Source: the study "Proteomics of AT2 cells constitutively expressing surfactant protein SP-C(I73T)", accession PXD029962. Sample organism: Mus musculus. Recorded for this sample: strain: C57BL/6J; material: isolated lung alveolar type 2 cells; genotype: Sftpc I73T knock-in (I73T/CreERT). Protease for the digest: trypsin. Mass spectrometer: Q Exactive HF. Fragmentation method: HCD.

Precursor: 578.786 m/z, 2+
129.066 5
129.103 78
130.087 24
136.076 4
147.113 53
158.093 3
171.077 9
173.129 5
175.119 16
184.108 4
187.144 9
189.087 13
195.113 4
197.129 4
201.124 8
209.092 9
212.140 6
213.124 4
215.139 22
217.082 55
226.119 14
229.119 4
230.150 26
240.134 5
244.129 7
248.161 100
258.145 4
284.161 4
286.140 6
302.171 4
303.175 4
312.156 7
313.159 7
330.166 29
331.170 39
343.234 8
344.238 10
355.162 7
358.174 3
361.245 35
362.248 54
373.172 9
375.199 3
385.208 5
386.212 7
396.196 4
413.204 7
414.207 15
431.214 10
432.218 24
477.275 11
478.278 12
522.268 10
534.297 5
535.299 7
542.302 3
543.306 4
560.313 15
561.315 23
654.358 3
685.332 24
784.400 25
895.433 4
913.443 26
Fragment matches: 175.119 [y1 +R], 375.199 [y3 +AE], 522.268 [y4 +F], 685.332 [y5 +Y], 784.400 [y6 +V], 913.443 [y7 +E], 244.129 [b2 +DK], 373.172 [b3 +E], 158.093 [y1-NH3], 358.174 [y3-NH3], 895.433 [y7-H2O], 226.119 [b2-H2O], 355.162 [b3-H2O], 136.076 [Imm-Y]
Sequence: DKEVYFAER (prob. 99%)
PTMs: none
Monoisotopic mass: 1155.5560 Da
Explained intensity: 16%
Bonds covered: 6 of 8
Protein: Cysteine-rich protein 1 (Crip1, P63254)
Protein positions: 8-16
Species: Mus musculus
Residues the ladder does not order: D1-K2, A7-E8